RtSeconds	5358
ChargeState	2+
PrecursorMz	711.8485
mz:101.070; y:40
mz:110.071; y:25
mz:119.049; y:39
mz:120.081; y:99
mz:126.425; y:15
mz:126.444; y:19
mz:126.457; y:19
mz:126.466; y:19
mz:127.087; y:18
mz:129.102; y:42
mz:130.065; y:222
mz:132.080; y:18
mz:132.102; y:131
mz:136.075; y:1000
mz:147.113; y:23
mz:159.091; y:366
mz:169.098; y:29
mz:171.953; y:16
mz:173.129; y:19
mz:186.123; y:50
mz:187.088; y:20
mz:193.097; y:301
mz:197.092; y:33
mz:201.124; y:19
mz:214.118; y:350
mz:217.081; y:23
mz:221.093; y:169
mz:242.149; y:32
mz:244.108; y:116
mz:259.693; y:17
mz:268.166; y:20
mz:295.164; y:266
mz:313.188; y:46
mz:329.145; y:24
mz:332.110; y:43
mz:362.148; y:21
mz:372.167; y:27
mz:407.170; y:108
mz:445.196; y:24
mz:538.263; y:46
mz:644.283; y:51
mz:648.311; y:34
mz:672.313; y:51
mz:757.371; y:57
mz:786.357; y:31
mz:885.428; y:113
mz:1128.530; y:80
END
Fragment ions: 132.102 -> y1 +L, 295.164 -> y2 +Y, 538.263 -> y4 +WG, 214.118 -> b2 +VN, 313.188 -> b3 +V, 644.283 -> b6 +DTD, 757.371 -> b7 +L, 885.428 -> b8 +Q, 1128.530 -> b10 +WG, 197.092 -> b2-17, 186.123 -> a2, 193.097 -> int GY-28, 217.081 -> int DT, 221.093 -> int GY, 242.149 -> int LQ, 244.108 -> int WG, 329.145 -> int NVD, 332.110 -> int DTD, 372.167 -> int QWG, 407.170 -> int WGY, 101.070 -> imm(Q), 136.075 -> imm(Y), 159.091 -> imm(W)
Candidate: VNVDTDLQWGYL
Estimated probability: 99%
Molecular formula: C65H95N15O21; Protein's organism: Sordaria macrospora; Cleavage: one end was not made by the enzyme; Order taken from the database: V1-N2, D4-D6, W9-G10

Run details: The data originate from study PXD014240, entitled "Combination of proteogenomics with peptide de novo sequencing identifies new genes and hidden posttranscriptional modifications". organism=Sordaria macrospora. Recorded for this sample: strain: R19027 (wild type); genotype: wild type; genome: PRJNA391581; material: mycelium; time: 7 days; medium: BMM liquid medium; method: trypsin digestion, pH 8. The peptides result from digestion with trypsin.